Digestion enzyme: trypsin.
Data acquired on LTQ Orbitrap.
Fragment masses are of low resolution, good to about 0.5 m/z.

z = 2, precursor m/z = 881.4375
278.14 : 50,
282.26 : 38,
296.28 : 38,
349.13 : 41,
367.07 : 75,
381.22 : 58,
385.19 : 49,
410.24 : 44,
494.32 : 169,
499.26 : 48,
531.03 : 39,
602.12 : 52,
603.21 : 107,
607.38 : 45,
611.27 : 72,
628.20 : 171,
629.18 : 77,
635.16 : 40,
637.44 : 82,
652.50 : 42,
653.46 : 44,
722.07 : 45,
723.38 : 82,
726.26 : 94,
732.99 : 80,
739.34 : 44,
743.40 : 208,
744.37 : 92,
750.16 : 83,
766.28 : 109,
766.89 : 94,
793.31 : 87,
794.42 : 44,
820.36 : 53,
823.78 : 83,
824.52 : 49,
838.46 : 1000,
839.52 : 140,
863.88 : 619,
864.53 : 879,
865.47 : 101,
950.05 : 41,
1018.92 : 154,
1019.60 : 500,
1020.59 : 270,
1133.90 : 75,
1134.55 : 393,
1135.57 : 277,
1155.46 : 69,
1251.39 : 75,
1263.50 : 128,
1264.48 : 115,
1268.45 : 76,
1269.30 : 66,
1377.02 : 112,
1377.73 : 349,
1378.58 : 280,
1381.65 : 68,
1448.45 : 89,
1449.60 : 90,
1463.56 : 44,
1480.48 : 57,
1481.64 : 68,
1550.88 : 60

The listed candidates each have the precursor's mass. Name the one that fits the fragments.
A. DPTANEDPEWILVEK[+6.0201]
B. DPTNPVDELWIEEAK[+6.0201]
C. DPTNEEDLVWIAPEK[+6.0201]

Answer A: DPTANEDPEWILVEK[+6.0201].

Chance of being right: 0.99
Annotation: 282.26: y2; 381.22: y3; 494.32: y4; 607.38: y5; 793.31: y6; 1019.60: y8; 1134.55: y9; 1263.50: y10; 1377.73: y11; 1448.45: y12; 823.78: y14²⁺; 385.19: b4; 499.26: b5; 628.20: b6; 743.40: b7; 1155.46: b10; 1268.45: b11; 1381.65: b12; 1480.48: b13; 296.28: b3-H2O; 367.07: b4-H2O; 611.27: b6-NH3; 726.26: b7-NH3; 1251.39: b11-NH3; 1463.56: b13-NH3; 629.18: b6 13C; 744.37: b7 13C; 794.42: y6 13C; 1020.59: y8 13C; 1135.57: y9 13C; 1264.48: y10 13C; 1269.30: b11 13C; 1378.58: y11 13C; 1449.60: y12 13C